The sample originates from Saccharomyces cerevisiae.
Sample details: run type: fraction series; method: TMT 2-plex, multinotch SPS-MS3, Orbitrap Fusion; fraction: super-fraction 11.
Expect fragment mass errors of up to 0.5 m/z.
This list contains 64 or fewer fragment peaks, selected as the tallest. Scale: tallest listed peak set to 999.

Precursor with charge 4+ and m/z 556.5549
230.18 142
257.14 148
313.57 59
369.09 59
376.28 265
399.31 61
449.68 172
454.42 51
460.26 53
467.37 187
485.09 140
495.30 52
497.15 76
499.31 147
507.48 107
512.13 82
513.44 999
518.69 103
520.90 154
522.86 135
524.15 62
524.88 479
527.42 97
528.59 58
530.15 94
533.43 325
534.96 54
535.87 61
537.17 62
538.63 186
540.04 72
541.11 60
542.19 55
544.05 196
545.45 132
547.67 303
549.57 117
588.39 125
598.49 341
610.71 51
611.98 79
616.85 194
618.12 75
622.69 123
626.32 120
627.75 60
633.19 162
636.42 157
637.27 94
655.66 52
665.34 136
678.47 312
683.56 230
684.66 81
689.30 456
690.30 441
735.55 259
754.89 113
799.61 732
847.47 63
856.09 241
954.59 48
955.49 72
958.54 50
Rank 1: [TMT6plex]-C[Carbamidomethyl]SVK[TMT6plex]DFC[Carbamidomethyl]NQIHK[TMT6plex] 0.99
Calculated mass: 2222.1909 Da; Intensity explained: 43%; Cleavages seen: 8 of 11; Neutral mass: 2222.190 Da; Order not fixed by the main ion series: C1-K4
Assignments: 376.28: y1 +K[TMT6plex]; 513.44: y2 +H; 257.14: y2^2; 626.32: y3 +I; 588.39: y7^2; 467.37: b4^2; 524.88: b5^2 +D; 598.49: b6^2 +F; 678.47: b7^2 +C[Carbamidomethyl]; 735.55: b8^2 +N; 799.61: b9^2 +Q; 856.09: b10^2 +I; 616.85: b11^3 +H; 495.30: y2-18